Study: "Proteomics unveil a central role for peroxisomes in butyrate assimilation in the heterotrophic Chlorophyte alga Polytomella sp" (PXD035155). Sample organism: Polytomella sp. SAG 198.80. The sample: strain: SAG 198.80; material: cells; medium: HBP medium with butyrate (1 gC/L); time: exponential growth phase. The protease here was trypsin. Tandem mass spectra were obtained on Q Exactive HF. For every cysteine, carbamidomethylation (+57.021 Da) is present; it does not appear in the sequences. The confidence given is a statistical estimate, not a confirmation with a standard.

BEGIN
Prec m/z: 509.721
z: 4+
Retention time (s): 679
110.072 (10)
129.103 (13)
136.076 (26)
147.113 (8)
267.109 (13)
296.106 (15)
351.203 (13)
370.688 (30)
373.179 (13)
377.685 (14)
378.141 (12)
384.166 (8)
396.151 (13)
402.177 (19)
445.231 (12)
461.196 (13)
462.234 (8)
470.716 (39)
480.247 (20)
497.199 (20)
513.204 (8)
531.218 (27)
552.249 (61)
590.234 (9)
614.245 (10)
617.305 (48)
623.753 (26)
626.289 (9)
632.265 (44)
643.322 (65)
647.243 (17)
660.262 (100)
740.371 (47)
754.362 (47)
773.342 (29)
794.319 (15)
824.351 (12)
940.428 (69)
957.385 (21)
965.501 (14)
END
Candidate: YTHEEICYGEHHEGFK
P(correct): 0.99
Modifications: only the fixed ones | Elemental formula: C90H122N24O29S | Theoretical neutral mass: 2034.8530 Da | Share of listed intensity explained: 70% | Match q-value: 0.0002 | Source protein: Uncharacterized protein (PPAR00522_LOCUS6734, A0A7S0YB30) | Observed mass: 2034.855 Da
Ion assignments: 660.262 b5 | 940.428 y8 | 552.249 y9 2+ | 617.305 y5 | 754.362 y6 | 632.265 y10 2+ | 470.716 y8 2+ | 773.342 b6 | 531.218 b4 | 623.753 y10-NH3 2+ | 136.076 imm. Y | 480.247 y4 | 497.199 int THEE | 402.177 b3 | 377.685 y6 2+ | 351.203 y3 | 396.151 int HEE | 267.109 int HE | 129.103 y1-H2O | 378.141 int HEE-H2O | 110.072 imm. H | 384.166 b3-H2O | 462.234 y4-H2O | 513.204 b4-H2O | 147.113 y1